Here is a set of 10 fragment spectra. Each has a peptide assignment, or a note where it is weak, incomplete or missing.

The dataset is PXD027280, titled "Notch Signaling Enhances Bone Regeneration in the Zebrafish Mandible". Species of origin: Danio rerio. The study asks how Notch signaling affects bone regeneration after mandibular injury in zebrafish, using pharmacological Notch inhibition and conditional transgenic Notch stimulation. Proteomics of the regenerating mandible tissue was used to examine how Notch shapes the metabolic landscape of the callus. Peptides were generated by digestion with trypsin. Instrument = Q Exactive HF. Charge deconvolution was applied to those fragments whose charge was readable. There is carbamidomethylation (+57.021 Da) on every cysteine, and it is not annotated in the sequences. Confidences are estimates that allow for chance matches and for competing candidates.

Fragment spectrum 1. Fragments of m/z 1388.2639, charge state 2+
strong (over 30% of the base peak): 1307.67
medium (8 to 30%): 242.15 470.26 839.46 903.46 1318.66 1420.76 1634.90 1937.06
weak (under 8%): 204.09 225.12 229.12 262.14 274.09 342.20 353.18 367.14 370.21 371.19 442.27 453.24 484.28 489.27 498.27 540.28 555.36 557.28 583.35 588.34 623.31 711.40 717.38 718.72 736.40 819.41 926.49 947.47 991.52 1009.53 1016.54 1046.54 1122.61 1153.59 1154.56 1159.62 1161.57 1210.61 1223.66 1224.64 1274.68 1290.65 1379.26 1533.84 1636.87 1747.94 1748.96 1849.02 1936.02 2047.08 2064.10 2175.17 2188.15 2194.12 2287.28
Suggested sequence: VEIQLQQSTITLLPGHIWEVQVDK via the M+1 peak
Confidence in the match: near certain, 99%
Formula: C126H204N32O38
Order not fixed by the main ion series: V1-E2, Q21-V22, D23-K24
Fragment ions:
| m/z | ion |
|---|---|
| 229.12 | b2 |
| 242.15 | IQ internal |
| 262.14 | y2 |
| 342.20 | b3 |
| 353.18 | EIQ-H2O internal |
| 370.21 | QLQ internal |
| 371.19 | EIQ internal |
| 442.27 | a4 |
| 453.24 | b4-NH3 |
| 470.26 | b4 |
| 489.27 | y4 |
| 498.27 | QLQQ internal |
| 583.35 | b5 |
| 588.34 | y5 |
| 711.40 | b6 |
| 717.38 | y6 |
| 839.46 | b7 |
| 903.46 | y7 |
| 926.49 | b8 |
| 1009.53 | b9-H2O |
| 1016.54 | y8 |
| 1122.61 | b10-H2O |
| 1153.59 | y9 |
| 1210.61 | y10 |
| 1223.66 | b11-H2O |
| 1224.64 | b11-NH3 |
| 1290.65 | y11-NH3 |
| 1307.67 | y11 |
| 1379.26 | parent-NH3²⁺ |
| 1420.76 | y12 |
| 1533.84 | y13 |
| 1634.90 | y14 |
| 1747.94 | y15 |
| 1748.96 | y15 M+1 |
| 1849.02 | y16 |
| 1936.02 | y17 |
| 2047.08 | y18-NH3 |
| 2064.10 | y18 |
| 2175.17 | y19-NH3 |
| 2287.28 | y20-H2O |

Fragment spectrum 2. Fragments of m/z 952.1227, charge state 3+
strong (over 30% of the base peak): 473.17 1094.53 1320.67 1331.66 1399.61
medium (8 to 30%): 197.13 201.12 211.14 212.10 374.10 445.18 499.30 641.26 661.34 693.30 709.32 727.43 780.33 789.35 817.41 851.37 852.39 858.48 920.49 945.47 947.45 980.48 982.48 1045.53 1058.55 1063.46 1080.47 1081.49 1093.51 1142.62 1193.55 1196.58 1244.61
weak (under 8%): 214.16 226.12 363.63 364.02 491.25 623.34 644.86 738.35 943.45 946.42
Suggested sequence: KDSILGLMWAAEEESLQTASGACTER via the M+1 peak
Confidence in the match: toss-up, 45%
Also possible: KDSILGLMWAAEEESIQTASGACTER via the M+1 peak [toss-up, 45%]
Fragment ions, taking the likeliest candidate:
| m/z | ion |
|---|---|
| 226.12 | b2-H2O |
| 693.30 | y6 |
| 727.43 | b7 |
| 780.33 | y7 |
| 851.37 | y8 |
| 858.48 | b8 |
| 1063.46 | y10-NH3 |
| 1080.47 | y10 |
| 1193.55 | y11 |

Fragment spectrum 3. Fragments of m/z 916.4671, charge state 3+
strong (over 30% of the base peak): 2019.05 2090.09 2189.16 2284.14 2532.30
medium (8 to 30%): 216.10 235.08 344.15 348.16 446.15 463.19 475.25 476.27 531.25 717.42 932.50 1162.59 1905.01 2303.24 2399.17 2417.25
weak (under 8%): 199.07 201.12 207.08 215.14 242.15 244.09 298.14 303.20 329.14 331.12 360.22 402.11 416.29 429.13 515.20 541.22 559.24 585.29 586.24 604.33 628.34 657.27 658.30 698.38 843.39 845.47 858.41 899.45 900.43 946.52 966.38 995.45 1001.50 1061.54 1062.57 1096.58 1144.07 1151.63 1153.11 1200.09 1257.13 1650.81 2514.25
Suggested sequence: SQDDIVANSQN[+0.9840]LRDQGIELYAIGVK
Confidence in the match: toss-up, 50%
Also possible: SQDDIVANSQNLRDQ[+0.9840]GIELYAIGVK [long shot, 25%]
Fragment ions, taking the likeliest candidate:
| m/z | ion |
|---|---|
| 199.07 | b2-NH3 |
| 216.10 | b2 |
| 242.15 | AIG internal |
| 244.09 | QD internal |
| 303.20 | y3 |
| 331.12 | b3 |
| 344.15 | DDI internal |
| 416.29 | y4 |
| 429.13 | b4-NH3 |
| 446.15 | b4 |
| 541.22 | b5-H2O |
| 559.24 | b5 |
| 658.30 | b6 |
| 843.39 | b8 |
| 845.47 | y15²⁺ |
| 1151.63 | y21²⁺ |
| 1905.01 | y17 |
| 2019.05 | y18 |
| 2090.09 | y19 |
| 2189.16 | y20 |
| 2417.25 | y22 |
| 2514.25 | y23-H2O |
| 2532.30 | y23 |

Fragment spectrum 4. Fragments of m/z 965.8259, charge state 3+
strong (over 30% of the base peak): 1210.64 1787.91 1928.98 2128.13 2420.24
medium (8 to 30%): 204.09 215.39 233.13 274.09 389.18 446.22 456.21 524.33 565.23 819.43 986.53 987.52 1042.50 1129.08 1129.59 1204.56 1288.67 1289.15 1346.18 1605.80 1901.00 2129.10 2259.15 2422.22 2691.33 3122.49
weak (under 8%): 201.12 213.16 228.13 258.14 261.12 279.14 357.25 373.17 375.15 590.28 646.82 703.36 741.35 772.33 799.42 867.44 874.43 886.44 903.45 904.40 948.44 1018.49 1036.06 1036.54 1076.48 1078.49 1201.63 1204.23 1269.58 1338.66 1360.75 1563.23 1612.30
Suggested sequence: TTDGVYEGVAIGGDRYPGSVFIDHVLR via the M+2 peak
Confidence in the match: very likely, 90%
Formula: C129H197N35O41
Order not fixed by the main ion series: G12-S19, V20-D23, H24-R27
Fragment ions:
| m/z | ion |
|---|---|
| 213.16 | VL internal |
| 228.13 | GVA internal |
| 233.13 | YP-CO internal |
| 261.12 | YP internal |
| 373.17 | TDGV internal |
| 375.15 | b4 |
| 456.21 | b5-H2O |
| 524.33 | y4 |
| 904.40 | b9-H2O |
| 948.44 | b19²⁺ |
| 986.53 | y18²⁺ |
| 1036.06 | y19²⁺ |
| 1129.08 | y21²⁺ |
| 1129.59 | y21²⁺ M+1 |
| 1201.63 | y22-H2O²⁺ |
| 1210.64 | y22²⁺ |
| 1288.67 | y24²⁺ |
| 1346.18 | y25²⁺ |
| 1787.91 | y16 |
| 1901.00 | y17 |
| 2128.13 | y20 |
| 2420.24 | y22 |
| 2691.33 | y25 |

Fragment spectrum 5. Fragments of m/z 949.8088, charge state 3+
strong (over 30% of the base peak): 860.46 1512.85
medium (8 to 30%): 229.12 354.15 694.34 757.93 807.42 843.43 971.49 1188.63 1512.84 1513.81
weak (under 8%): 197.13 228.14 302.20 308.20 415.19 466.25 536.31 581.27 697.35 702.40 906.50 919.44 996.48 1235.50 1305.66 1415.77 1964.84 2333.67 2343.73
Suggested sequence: SNDPQM[+15.9949]VGENFVPPLLDAVLIDYQR via the M+1 peak
Confidence in the match: likely, 75%
Also possible: SNDP[+15.9949]QMVGENFVPPLLDAVLIDYQR via the M+1 peak [long shot, 10%]
Fragment ions, taking the likeliest candidate:
| m/z | ion |
|---|---|
| 466.25 | y3 |
| 581.27 | y4 |
| 694.34 | y5 |
| 807.42 | y6 |
| 906.50 | y7 |
| 1188.63 | y10-NH3 |
| 1235.50 | b11 |
| 1415.77 | y12 |
| 1512.84 | y13 |

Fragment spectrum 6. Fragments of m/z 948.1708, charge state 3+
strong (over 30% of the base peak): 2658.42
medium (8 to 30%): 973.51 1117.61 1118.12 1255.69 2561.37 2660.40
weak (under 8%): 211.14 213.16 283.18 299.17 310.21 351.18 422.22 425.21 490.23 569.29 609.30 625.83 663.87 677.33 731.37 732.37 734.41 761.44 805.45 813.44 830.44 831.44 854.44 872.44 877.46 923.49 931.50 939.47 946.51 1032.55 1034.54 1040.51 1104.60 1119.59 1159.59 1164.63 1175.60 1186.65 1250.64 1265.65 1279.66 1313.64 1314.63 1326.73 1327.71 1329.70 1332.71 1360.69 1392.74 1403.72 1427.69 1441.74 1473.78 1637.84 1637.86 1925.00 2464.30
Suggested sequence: PSPPTEPLVALDAIDAPGKPDVICITR
Confidence in the match: very likely, 90%
Formula: C126H208N32O40S
Order not fixed by the main ion series: P1-S2, T5-E6, P7-V9, A10-D12, A13-I14, P17-K19, P20-D21, V22-R27
Fragment ions:
| m/z | ion |
|---|---|
| 211.14 | PL internal |
| 213.16 | LV internal |
| 283.18 | PGK internal |
| 310.21 | PLV internal |
| 425.21 | PPTE internal |
| 609.30 | b6 |
| 663.87 | y12²⁺ |
| 761.44 | y6 |
| 813.44 | y15²⁺ |
| 973.51 | y8 |
| 1032.55 | b21-H2O²⁺ |
| 1117.61 | y21²⁺ |
| 1255.69 | y11 |
| 1326.73 | y12 |
| 1329.70 | y25²⁺ |
| 1441.74 | y13 |
| 1925.00 | y18 |
| 2464.30 | y23 |
| 2561.37 | y24 |
| 2658.42 | y25 |

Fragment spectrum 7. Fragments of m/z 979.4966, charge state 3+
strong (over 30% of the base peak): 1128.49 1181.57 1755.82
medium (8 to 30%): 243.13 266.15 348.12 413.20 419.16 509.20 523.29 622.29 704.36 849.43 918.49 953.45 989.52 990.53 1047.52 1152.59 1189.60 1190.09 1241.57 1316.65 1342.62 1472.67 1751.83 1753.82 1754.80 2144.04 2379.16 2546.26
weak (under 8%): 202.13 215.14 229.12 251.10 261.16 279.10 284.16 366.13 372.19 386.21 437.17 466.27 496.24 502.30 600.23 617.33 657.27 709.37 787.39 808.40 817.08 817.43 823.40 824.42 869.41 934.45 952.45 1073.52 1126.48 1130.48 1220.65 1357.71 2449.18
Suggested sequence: ELFPAPHGDDESAVLHGLRPGTEYTVK via the M+1 peak
Confidence in the match: likely, 80%
Fragment ions:
| m/z | ion |
|---|---|
| 215.14 | a2 |
| 243.13 | b2 |
| 372.19 | b3-H2O |
| 849.43 | b8 |
| 934.45 | b18-H2O²⁺ |
| 1189.60 | y22²⁺ |
| 1220.65 | y11 |
| 1357.71 | y12 |
| 1754.80 | b17-H2O |
| 2144.04 | y20 |
| 2449.18 | y23 |
| 2546.26 | y24 |

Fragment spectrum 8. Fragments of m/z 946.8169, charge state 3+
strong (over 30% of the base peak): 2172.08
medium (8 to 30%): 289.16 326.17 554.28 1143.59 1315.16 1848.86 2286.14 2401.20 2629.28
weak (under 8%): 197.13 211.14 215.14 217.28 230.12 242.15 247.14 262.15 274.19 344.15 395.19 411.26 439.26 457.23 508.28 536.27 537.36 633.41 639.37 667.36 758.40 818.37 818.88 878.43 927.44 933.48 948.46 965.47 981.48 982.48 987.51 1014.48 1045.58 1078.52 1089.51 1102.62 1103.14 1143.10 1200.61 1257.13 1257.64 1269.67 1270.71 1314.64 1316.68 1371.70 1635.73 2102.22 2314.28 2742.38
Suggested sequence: PLDLDLPIIGRPPPVCSWFFNDNR
Confidence in the match: very likely, 90%
Formula: C131H196N34O35S
Order not fixed by the main ion series: P1-L2, P7-I8, G10-R11, P12-D22, N23-R24
Fragment ions:
| m/z | ion |
|---|---|
| 197.13 | PV internal |
| 211.14 | b2 |
| 289.16 | y2 |
| 326.17 | b3 |
| 344.15 | DLD internal |
| 411.26 | a4 |
| 439.26 | b4 |
| 457.23 | LDLD internal |
| 536.27 | b5-H2O |
| 554.28 | b5 |
| 639.37 | a6 |
| 667.36 | b6 |
| 818.37 | y13²⁺ |
| 981.48 | y16²⁺ |
| 1143.10 | y19²⁺ |
| 1200.61 | y20²⁺ |
| 1257.13 | y21²⁺ |
| 1257.64 | y21²⁺ M+1 |
| 1314.64 | y22²⁺ |
| 1635.73 | y13 |
| 1848.86 | y15 |
| 2172.08 | y18 |

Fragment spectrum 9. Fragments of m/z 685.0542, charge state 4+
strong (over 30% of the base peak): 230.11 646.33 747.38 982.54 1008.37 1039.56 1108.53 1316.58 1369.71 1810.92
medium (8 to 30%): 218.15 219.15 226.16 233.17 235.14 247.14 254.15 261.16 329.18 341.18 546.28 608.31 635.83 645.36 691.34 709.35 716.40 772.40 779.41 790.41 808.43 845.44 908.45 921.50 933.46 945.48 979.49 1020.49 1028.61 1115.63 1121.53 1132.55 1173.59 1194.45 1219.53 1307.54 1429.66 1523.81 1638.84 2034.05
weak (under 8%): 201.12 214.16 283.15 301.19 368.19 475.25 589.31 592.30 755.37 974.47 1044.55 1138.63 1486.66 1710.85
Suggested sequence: MDREETMDWILPADYDHAEAEAK via the M+1 peak
Confidence in the match: very likely, 90%
Formula: C117H174N30O42S2
Order not fixed by the main ion series: M1-D8, A13-D16, H17-E21, A22-K23
Fragment ions:
| m/z | ion |
|---|---|
| 201.12 | y2-NH3 |
| 218.15 | y2 |
| 329.18 | y3-H2O |
| 755.37 | y7 |
| 1008.37 | b8 |
| 1194.45 | b9 |
| 1219.53 | y11 |
| 1307.54 | b10 |
| 1316.58 | y12 |
| 1429.66 | y13 |

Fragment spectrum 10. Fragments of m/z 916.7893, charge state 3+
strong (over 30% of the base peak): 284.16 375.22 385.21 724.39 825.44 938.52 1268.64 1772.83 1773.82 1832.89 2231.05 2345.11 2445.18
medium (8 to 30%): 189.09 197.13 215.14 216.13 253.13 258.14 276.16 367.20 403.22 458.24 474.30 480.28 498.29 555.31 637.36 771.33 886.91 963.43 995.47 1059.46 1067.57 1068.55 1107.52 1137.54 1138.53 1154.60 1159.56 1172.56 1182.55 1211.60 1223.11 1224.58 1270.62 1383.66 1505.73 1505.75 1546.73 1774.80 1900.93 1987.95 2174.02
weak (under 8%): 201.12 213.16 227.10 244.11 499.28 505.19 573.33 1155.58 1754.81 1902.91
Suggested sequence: TSITLGWSKPEYDGGSEITSYVVEK via the M+2 peak
Confidence in the match: near certain, 99%
Formula: C123H188N28O43
Order not fixed by the main ion series: T1-S2, P10-E11, E24-K25
Fragment ions:
| m/z | ion |
|---|---|
| 189.09 | b2 |
| 197.13 | IT-H2O internal |
| 201.12 | SI internal |
| 215.14 | IT internal |
| 216.13 | SK internal |
| 227.10 | PE internal |
| 244.11 | GW internal |
| 258.14 | y2-H2O |
| 276.16 | y2 |
| 284.16 | b3-H2O |
| 375.22 | y3 |
| 385.21 | b4-H2O |
| 403.22 | b4 |
| 458.24 | TLGW internal |
| 474.30 | y4 |
| 498.29 | b5-H2O |
| 505.19 | PEYD internal |
| 555.31 | b6-H2O |
| 573.33 | b6 |
| 637.36 | y5 |
| 724.39 | y6 |
| 825.44 | y7 |
| 886.91 | y16²⁺ |
| 938.52 | y8 |
| 1067.57 | y9 |
| 1107.52 | y20-NH3²⁺ |
| 1154.60 | y10 |
| 1172.56 | y21²⁺ |
| 1223.11 | y22²⁺ |
| 1268.64 | y12 |
| 1270.62 | y23-H2O²⁺ |
| 1383.66 | y13 |
| 1546.73 | y14 |
| 1754.81 | y16-H2O |
| 1772.83 | y16 |
| 1773.82 | y16 M+1 |
| 1900.93 | y17 |
| 1987.95 | y18 |
| 2174.02 | y19 |
| 2231.05 | y20 |
| 2445.18 | y22 |